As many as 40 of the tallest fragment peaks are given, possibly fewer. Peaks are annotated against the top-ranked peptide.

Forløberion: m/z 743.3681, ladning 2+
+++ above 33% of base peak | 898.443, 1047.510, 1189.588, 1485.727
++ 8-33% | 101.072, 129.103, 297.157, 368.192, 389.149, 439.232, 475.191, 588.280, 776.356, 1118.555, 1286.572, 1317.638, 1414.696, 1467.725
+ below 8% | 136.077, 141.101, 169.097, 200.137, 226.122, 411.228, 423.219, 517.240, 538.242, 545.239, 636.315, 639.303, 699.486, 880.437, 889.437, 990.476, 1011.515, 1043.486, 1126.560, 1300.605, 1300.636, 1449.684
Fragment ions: {"423.219": "y3", "538.242": "y4", "639.303": "y5", "776.356": "y6", "889.437": "y7", "990.476": "y8", "1047.510": "y9", "1118.555": "y10", "1189.588": "y11", "1317.638": "y12", "1414.696": "y13", "169.097": "b2", "297.157": "b3", "368.192": "b4", "439.232": "b5", "129.103": "y1-H2O", "1300.605": "y12-NH3", "141.101": "a2", "1485.727": "precursor", "101.072": "imm(Q)"}
Ranking: {"APQAAGTIHTDFEK": "confident"}
Elemental formula: C65H100N18O22
Monoisotopic mass: 1484.7260 Da
Matched intensity: 60%
Bond coverage: 11 of 13
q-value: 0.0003
Source protein: Obg-like ATPase 1 (E5676_scaffold178G00400, A0A5D3C0N4)
Residues: 327-340
Taxon: Cucumis melo
Order not shown by the fragments: F12-K14

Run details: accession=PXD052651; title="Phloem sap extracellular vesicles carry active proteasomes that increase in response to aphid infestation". The origin of the sample is Cucumis melo var. momordica. Recorded for this sample: material: phloem sap extracellular vesicles. enzyme=trypsin. The data come from TripleTOF 5600.